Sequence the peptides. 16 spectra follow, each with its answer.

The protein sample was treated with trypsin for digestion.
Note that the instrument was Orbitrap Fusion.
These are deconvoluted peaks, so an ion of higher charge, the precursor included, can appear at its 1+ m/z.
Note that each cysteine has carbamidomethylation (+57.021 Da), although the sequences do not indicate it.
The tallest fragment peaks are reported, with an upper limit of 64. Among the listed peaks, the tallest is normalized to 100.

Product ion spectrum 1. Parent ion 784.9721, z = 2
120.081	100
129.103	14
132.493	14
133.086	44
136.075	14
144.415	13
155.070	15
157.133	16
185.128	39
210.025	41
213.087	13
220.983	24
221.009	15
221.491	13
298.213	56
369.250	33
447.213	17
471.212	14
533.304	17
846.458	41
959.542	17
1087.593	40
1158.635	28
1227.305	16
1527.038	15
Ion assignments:
mz,ion
533.304,y5
846.458,y8
959.542,y9
1087.593,y10
1158.635,y11
185.128,b2
298.213,b3
157.133,a2
Best candidate: IALLAQIAELGSITR
Probability correct: 99%
Share of listed intensity explained: 38%

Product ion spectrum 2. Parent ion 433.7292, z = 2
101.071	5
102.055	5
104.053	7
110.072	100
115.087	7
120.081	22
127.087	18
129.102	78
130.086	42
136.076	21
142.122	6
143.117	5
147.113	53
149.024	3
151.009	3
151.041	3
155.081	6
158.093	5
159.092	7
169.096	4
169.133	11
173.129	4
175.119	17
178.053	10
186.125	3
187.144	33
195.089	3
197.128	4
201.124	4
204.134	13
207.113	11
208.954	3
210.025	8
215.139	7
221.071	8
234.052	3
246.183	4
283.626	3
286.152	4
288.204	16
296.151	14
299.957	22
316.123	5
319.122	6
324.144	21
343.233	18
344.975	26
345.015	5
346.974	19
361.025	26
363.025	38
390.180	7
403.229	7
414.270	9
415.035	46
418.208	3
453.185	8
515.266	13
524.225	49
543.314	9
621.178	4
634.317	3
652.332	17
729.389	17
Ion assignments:
mz,ion
147.113,y1
246.183,y2
343.233,y3
414.270,y4
543.314,y5
729.389,y6
324.144,b2
453.185,b3
524.225,b4
129.102,y1-18
130.086,y1-17
296.151,a2
102.055,immonium E
110.072,immonium H
159.092,immonium W
Best candidate: HWEAPVK
Probability correct: 99%
Share of listed intensity explained: 45%

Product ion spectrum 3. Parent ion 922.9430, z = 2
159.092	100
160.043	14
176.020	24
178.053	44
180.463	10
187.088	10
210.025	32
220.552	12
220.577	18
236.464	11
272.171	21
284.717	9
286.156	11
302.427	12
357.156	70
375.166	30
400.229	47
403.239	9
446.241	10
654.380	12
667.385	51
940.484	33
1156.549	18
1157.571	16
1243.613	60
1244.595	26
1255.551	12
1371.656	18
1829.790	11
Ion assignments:
mz,ion
272.171,y2
400.229,y4
667.385,y7
940.484,y10
1156.549,y12
1371.656,y14
375.166,b3
357.156,b3-18
286.156,WV internal
159.092,immonium W
Best candidate: TSWVQSSESGEPAVGAPR
Probability correct: 90%
Share of listed intensity explained: 53%

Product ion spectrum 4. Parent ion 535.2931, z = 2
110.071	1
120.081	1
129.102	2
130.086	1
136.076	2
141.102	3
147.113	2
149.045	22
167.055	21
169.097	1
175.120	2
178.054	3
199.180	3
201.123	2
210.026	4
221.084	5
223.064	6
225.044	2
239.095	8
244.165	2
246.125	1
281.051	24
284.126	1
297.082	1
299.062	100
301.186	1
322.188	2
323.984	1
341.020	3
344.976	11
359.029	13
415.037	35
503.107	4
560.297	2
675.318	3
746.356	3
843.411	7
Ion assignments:
mz,ion
175.120,y1
560.297,y4
675.318,y5
746.356,y6
843.411,y7
199.180,a2
Best candidate: LLPADWQAR
Probability correct: 90%
Share of listed intensity explained: 6%

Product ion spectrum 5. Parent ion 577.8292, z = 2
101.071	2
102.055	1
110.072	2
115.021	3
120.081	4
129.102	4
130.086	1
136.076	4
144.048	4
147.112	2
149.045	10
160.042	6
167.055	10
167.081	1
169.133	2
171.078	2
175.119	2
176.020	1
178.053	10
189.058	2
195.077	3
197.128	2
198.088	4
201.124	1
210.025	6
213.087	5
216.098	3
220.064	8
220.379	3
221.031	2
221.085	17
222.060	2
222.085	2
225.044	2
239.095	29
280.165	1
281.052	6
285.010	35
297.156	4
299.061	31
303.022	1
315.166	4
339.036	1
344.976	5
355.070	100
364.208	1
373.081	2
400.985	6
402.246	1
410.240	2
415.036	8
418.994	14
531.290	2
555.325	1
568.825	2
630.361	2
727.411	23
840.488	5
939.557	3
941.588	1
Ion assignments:
mz,ion
175.119,y1
402.246,y4
531.290,y5
630.361,y6
727.411,y7
364.208,y7(2+)
840.488,y8
939.557,y9
216.098,b2
315.166,b3
198.088,b2-18
297.156,b3-18
410.240,b4-18
101.071,a1
568.825,precursor-18(2+)
102.055,immonium E
Best candidate: QSVLPVEVGAR
Probability correct: 90%
Share of listed intensity explained: 14%

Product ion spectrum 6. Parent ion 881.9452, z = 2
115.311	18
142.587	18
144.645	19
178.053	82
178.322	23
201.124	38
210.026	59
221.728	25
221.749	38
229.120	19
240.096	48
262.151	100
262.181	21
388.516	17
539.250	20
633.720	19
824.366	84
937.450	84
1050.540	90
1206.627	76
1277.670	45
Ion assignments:
mz,ion
262.151,y2
824.366,y8
937.450,y9
1050.540,y10
1206.627,y12
1277.670,y13
229.120,b2
539.250,b5-18
201.124,a2
Best candidate: EVEQAGVLLSSSSVDSR
Probability correct: 90%
Share of listed intensity explained: 59%

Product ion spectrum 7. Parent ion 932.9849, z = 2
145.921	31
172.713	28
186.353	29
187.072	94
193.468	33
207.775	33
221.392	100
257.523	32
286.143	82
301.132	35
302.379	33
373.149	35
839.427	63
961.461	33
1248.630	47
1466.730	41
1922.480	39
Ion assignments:
mz,ion
839.427,y6
1466.730,y12
187.072,b2
286.143,b3
Best candidate: GEVIPMQGLTPYLQYR
Probability correct: 90%
Share of listed intensity explained: 35%

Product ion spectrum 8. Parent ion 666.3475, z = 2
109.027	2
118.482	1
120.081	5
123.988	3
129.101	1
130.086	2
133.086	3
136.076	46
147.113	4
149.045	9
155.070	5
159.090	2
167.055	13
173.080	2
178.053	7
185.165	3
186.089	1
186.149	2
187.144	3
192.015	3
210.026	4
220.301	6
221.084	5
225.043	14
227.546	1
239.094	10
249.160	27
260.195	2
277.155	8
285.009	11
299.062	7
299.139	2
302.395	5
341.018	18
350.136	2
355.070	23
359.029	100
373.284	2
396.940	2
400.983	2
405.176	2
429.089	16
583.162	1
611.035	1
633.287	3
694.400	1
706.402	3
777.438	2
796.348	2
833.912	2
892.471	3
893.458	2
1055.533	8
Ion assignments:
mz,ion
147.113,y1
260.195,y2
373.284,y3
706.402,y6
777.438,y7
892.471,y8
1055.533,y9
277.155,b2
129.101,y1-18
130.086,y1-17
249.160,a2
405.176,DAAF internal
120.081,immonium F
136.076,immonium Y
Best candidate: LYYDAAFDLIK
Probability correct: 99%
Share of listed intensity explained: 28%

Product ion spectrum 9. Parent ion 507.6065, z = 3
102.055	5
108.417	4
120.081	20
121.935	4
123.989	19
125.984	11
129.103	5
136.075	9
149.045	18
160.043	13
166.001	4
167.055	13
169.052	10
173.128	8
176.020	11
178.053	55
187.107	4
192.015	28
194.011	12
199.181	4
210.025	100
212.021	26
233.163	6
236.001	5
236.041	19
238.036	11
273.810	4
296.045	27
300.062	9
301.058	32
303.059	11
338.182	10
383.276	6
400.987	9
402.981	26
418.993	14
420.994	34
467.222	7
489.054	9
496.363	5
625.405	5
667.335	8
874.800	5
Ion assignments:
mz,ion
338.182,y2
467.222,y3
667.335,y5
383.276,b3
496.363,b4
625.405,b5
102.055,immonium E
136.075,immonium Y
Best candidate: RLLLEGGDSLEYR
Probability correct: 90%
Share of listed intensity explained: 8%

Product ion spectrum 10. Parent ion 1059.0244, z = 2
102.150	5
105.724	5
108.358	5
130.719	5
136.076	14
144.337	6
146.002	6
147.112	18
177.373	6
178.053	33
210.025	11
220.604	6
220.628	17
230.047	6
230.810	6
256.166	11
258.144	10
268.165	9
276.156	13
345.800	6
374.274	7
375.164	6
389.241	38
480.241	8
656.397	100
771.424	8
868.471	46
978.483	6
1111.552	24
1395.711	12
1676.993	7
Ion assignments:
mz,ion
147.112,y1
276.156,y2
389.241,y3
656.397,y6
771.424,y7
868.471,y8
1111.552,y10
1395.711,y13
256.166,b3
258.144,y2-18
268.165,PAV internal
136.076,immonium Y
Best candidate: AAISSYEGQVNEPDPAVLEK
Probability correct: 90%
Share of listed intensity explained: 66%

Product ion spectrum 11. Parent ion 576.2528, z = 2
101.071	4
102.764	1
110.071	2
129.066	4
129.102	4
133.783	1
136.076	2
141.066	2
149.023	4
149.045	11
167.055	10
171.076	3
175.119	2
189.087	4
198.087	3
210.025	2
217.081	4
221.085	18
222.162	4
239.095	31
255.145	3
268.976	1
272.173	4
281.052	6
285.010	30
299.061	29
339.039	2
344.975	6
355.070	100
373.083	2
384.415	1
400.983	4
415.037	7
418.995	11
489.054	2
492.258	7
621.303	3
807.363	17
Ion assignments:
mz,ion
175.119,y1
272.173,y2
492.258,y4
621.303,y5
807.363,y7
129.066,b2
255.145,y2-17
198.087,b3-18
101.071,a2
136.076,immonium Y
Best candidate: GASEGEEGYPR
Probability correct: 90%
Share of listed intensity explained: 14%

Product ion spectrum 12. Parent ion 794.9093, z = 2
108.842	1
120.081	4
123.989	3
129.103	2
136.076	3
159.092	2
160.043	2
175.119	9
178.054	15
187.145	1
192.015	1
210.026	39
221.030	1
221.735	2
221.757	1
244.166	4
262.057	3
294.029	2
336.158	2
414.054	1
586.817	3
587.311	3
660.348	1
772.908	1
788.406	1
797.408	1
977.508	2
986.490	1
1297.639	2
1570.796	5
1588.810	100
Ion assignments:
mz,ion
175.119,y1
660.348,y5
788.406,y6
586.817,y9(2+)
986.490,b9
187.145,a2
1588.810,precursor
159.092,immonium W
Best candidate: LTSDREVQGWLER
Probability correct: 90%
Share of listed intensity explained: 55%

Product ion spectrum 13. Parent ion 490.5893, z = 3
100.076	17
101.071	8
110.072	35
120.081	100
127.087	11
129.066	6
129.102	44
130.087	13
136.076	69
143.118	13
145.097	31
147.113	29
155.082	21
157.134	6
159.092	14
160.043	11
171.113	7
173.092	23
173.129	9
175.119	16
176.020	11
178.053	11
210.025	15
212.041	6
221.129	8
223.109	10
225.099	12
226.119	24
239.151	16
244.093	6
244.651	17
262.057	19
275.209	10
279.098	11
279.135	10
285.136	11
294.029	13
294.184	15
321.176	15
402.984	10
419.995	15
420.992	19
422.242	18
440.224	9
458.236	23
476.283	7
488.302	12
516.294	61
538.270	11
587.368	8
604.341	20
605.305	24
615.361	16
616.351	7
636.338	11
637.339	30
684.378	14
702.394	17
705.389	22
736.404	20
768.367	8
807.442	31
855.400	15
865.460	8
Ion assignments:
mz,ion
147.113,y1
321.176,y3
458.236,y4
605.305,y5
768.367,y6
855.400,y7
516.294,b4
615.361,b5
702.394,b6
865.460,b7
129.102,y1-18
130.087,y1-17
440.224,y4-18
239.151,b2-17
120.081,b2-17(2+)
684.378,b6-18
488.302,a4
587.368,a5
225.099,HS internal
285.136,FH internal
110.072,immonium H
136.076,immonium Y
Best candidate: VRPYVSYFHSSK
Probability correct: 99%
Share of listed intensity explained: 48%

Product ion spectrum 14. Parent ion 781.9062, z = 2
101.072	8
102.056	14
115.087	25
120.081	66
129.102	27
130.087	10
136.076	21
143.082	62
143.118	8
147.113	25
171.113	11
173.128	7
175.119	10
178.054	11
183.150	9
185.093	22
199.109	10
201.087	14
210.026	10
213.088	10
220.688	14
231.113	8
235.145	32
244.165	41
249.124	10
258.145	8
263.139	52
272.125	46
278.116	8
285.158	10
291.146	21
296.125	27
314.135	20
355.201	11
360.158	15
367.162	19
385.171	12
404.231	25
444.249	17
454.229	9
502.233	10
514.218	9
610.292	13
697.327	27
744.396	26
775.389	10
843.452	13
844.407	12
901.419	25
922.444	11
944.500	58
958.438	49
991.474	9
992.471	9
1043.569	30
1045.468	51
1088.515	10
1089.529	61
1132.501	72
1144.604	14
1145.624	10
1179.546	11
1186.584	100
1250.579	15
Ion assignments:
mz,ion
147.113,y1
244.165,y2
444.249,y4
744.396,y7
843.452,y8
944.500,y9
1043.569,y10
1144.604,y11
143.082,b2
272.125,b3
129.102,y1-18
130.087,y1-17
355.201,y3-18
502.233,b5-18
115.087,a2
258.145,SVA internal
102.056,immonium E
120.081,immonium F
Best candidate: AAEFTVTVNSVAEPK
Probability correct: 99%
Share of listed intensity explained: 35%

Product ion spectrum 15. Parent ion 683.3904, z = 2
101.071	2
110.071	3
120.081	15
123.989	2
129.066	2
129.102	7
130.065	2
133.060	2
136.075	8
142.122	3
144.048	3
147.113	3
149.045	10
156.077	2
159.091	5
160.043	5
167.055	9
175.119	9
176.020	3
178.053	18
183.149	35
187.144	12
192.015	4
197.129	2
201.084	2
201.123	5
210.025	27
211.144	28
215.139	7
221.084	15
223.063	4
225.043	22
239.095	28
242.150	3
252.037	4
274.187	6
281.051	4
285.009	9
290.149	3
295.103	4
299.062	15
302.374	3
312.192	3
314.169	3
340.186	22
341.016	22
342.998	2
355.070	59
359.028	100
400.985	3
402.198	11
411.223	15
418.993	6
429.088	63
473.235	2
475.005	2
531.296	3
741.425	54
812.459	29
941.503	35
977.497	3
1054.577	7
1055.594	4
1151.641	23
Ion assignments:
mz,ion
175.119,y1
274.187,y2
741.425,y7
812.459,y8
941.503,y9
1151.641,y11
215.139,b2
312.192,b3
197.129,b2-18
187.144,a2
242.150,LGA internal
314.169,LEA internal
340.186,PLE internal
411.223,PLEA internal
Best candidate: ITPLEAPLGAEVR
Probability correct: 99%
Share of listed intensity explained: 27%

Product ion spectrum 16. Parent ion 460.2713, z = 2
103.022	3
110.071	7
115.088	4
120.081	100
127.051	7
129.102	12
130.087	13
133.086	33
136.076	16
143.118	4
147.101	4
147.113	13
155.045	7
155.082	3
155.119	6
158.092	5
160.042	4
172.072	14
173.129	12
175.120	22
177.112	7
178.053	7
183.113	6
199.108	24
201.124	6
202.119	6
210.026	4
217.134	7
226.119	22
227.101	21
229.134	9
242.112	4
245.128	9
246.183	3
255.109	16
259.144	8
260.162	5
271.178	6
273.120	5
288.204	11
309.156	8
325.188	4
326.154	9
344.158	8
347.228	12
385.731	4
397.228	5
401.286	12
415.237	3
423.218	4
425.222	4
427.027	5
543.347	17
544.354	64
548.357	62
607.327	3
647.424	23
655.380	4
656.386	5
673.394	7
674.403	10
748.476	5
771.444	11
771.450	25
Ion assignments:
mz,ion
175.120,y1
288.204,y2
401.286,y3
548.357,y4
647.424,y5
748.476,y6
172.072,b2
273.120,b3
158.092,y1-17
271.178,y2-17
155.045,b2-17
255.109,b3-18
245.128,a3
120.081,immonium F
Best candidate: GNTVFLLR
Probability correct: 99%
Share of listed intensity explained: 37%